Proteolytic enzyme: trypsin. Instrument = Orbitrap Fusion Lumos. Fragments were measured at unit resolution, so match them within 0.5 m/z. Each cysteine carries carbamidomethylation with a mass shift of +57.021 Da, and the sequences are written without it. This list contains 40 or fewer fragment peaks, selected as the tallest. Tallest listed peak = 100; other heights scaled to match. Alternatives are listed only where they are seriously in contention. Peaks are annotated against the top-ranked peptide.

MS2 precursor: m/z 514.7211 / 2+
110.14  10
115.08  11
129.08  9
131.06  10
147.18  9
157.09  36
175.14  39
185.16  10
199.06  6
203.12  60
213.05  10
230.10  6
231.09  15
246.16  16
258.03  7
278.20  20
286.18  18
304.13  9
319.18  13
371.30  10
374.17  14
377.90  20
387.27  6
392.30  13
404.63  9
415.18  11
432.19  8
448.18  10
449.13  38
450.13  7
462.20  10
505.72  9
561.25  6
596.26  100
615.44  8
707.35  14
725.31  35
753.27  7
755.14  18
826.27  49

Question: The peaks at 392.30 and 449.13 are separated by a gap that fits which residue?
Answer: A residue mass of 57.02, that of glycine (G), matches the observed gap of 56.83.

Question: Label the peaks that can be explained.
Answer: 147.18 is y1; 278.20 is y2; 392.30 is y3; 449.13 is y4; 596.26 is y5; 725.31 is y6; 826.27 is y7; 203.12 is b2; 304.13 is b3; 129.08 is y1-H2O; 374.17 is y3-H2O; 432.19 is y4-NH3; 707.35 is y6-H2O; 185.16 is b2-H2O; 286.18 is b3-H2O; 415.18 is b4-H2O; 175.14 is a2; 505.72 is p-H2O++; 450.13 is y4 13C

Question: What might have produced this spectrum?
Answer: SDTEFGNMK
Estimated probability: 99%

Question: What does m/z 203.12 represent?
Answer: At m/z 203.12: b2, corresponding to the first 2 residues (SD), charge 1+.

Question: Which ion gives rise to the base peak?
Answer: The ion y5 gives the peak at m/z 596.26; it corresponds to the last 5 residues (FGNMK), charge 1+.

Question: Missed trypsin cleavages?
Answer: It has none.